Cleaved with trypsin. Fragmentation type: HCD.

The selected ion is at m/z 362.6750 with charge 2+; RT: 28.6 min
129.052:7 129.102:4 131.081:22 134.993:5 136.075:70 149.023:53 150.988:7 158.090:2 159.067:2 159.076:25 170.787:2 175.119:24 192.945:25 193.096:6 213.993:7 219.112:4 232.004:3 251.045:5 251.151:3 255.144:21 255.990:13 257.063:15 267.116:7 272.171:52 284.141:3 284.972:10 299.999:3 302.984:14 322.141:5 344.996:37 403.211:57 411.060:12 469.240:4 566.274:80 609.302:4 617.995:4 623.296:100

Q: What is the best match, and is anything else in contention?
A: TGYMPR, probability 98%

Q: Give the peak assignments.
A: a2 = 131.081; Imm-Y = 136.075; y1-NH3 = 158.090; b2 = 159.076; y1 = 175.119; y2-NH3 = 255.144; y2 = 272.171; b3 = 322.141; y3 = 403.211; y4 = 566.274; y5 = 623.296

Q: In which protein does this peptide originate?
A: Gamma-aminobutyric acid receptor subunit alpha-4 (GABRA4, P48169), residues 461 to 466.